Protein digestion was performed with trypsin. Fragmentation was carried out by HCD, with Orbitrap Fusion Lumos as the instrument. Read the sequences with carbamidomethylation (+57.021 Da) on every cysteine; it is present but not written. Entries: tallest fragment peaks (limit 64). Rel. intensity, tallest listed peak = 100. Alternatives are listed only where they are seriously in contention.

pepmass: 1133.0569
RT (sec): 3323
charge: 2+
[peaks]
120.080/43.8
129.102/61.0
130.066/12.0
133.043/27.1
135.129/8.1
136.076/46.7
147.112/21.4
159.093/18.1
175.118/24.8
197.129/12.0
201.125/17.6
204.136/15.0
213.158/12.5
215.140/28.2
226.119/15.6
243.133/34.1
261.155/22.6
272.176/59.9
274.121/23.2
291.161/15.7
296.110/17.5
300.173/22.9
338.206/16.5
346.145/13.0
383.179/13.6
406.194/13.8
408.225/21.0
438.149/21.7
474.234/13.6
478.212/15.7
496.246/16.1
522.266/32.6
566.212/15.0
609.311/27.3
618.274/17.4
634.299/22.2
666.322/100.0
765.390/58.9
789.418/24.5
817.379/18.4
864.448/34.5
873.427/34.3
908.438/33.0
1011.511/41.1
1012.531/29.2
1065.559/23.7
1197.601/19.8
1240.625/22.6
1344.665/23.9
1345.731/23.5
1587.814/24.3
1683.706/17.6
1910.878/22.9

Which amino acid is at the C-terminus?
Lysine (K)

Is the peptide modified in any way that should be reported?
No, there is none to report.

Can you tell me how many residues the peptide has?
Number of residues: 21.

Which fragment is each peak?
[(147.112, "y1 +K"), (204.136, "y2 +G"), (261.155, "y3 +G"), (408.225, "y4 +F"), (522.266, "y6 +GG"), (666.322, "y8 +GS"), (765.390, "y9 +V"), (864.448, "y10 +V"), (1011.511, "y11 +F"), (243.133, "b2 +EL"), (129.102, "y1-H2O"), (338.206, "b3-H2O"), (215.140, "a2"), (120.080, "imm(F)"), (133.043, "imm(C(cam))"), (136.076, "imm(Y)")]

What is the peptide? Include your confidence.
ELICYNQFSVFVVGSGGFGGK (very strong)